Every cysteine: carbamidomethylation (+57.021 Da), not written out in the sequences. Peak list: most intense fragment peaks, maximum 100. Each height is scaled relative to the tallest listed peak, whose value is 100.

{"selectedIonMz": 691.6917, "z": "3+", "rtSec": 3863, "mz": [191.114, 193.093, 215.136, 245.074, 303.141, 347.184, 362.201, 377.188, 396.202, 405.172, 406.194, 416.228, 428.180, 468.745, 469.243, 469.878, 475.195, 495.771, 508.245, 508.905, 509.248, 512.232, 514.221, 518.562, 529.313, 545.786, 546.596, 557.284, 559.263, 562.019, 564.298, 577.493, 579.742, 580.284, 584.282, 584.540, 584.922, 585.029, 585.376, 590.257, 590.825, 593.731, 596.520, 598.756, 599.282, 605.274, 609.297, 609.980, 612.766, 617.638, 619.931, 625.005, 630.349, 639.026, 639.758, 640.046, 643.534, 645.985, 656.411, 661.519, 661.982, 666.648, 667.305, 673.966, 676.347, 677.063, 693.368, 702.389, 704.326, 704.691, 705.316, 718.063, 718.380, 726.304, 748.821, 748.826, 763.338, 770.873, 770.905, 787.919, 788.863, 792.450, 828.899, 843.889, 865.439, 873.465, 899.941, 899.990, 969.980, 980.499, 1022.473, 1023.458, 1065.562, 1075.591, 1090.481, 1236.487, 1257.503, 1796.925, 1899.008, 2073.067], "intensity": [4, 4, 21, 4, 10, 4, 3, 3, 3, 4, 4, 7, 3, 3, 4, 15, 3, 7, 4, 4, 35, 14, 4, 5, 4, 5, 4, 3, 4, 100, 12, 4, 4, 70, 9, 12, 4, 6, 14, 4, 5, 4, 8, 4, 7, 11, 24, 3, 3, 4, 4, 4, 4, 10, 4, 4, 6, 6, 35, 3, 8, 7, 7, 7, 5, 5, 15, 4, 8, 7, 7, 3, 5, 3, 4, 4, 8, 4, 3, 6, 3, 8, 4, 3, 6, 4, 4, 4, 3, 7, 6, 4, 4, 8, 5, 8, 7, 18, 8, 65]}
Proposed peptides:
1. LYEVEIHNPIFTEINNK, good
Modifications: none; Molecular formula: C95H145N23O29; Monoisotopic mass: 2072.0579 Da; Error: -2.2 ppm; Backbone bonds with an ion: 6 of 16; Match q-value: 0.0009; Observed mass: 2072.053 Da
Annotation: b3 at 406.194 | y6 at 718.380 | y7 at 865.439 | y16^2+ at 980.499 | y9 at 1075.591 | y15 at 1796.925 | p at 2073.067

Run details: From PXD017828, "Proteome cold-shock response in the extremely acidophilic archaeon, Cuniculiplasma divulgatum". Taxonomy: Cuniculiplasma divulgatum. Sample conditions: strain: S5 (JCM 30642T); material: cells; medium: modified DSMZ medium 88. The digesting enzyme was trypsin.